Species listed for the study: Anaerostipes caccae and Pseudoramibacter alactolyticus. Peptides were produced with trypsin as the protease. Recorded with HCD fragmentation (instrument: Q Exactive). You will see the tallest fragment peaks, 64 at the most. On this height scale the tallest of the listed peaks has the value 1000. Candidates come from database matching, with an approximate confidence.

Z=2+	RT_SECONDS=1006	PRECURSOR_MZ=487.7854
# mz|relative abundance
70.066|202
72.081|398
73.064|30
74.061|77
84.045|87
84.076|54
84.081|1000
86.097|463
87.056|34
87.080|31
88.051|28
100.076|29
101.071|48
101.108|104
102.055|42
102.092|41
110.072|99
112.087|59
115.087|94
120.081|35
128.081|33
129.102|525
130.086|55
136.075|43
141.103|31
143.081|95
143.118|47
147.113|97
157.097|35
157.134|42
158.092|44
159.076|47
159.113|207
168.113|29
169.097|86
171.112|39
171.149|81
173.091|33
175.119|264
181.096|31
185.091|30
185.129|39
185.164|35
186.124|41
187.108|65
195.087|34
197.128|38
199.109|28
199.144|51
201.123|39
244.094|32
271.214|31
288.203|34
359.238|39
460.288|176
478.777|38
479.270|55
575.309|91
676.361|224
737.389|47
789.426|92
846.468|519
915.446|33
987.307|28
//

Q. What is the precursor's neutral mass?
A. Result 973.556 Da; calc: (m/z − 1.00728) × 2.

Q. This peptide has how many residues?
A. Residues: 9.

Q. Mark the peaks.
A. 175.119 is y1, 288.203 is y2, 359.238 is y3, 460.288 is y4, 575.309 is y5, 676.361 is y6, 846.468 is y8, 186.124 is b2, 158.092 is y1-NH3, 168.113 is b2-H2O, 169.097 is b2-NH3, 101.108 is a1, 271.214 is a3, 478.777 is prec-H2O²⁺, 479.270 is prec-NH3²⁺, 74.061 is imm(T), 84.081 is imm(K-NH3), 86.097 is imm(L/I), 112.087 is imm(R-NH3)

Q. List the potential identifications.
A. KGLTDTALR
Posterior probability: 0.99

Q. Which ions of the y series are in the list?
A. y1, y2, y3, y4, y5, y6 and y8.

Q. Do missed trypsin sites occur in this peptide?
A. 1; cleavage was missed after K1.